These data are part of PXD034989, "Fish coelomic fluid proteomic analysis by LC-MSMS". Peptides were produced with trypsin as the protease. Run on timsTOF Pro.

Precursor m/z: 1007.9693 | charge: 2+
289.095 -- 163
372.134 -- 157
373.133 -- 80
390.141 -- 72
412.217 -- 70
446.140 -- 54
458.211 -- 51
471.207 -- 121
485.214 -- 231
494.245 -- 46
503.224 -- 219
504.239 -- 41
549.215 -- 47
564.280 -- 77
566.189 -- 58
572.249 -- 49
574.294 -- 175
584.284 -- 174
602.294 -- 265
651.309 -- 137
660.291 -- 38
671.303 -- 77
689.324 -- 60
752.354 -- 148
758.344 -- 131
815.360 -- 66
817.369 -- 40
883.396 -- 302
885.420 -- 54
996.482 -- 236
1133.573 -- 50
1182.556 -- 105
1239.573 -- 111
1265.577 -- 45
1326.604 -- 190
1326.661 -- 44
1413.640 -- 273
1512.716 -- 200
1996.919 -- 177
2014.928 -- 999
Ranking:
1. C(+57.02)GATIVSSGWLMTSASC(+57.02)VK 0.99
Formula: C84H139N23O28S3
Calculated mass: 2013.9322 Da
Precursor error: -4.0 ppm
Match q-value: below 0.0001
Protein: Peptidase S1 domain-containing protein (LOC116063306, A0A8C9Z2W3)
Order taken from the database: C1-A3, A15-K19
Peak assignments: 289.095 b3, 372.134 b4-H2O, 390.141 b4, 485.214 b5-H2O, 503.224 b5, 564.280 y5, 574.294 a6, 584.284 b6-H2O, 602.294 b6, 651.309 y6, 671.303 b7-H2O, 689.324 b7, 752.354 y7, 758.344 b8-H2O, 815.360 b9-H2O, 883.396 y8, 996.482 y9, 1182.556 y10, 1239.573 y11, 1326.604 y12, 1413.640 y13, 1512.716 y14, 2014.928 prec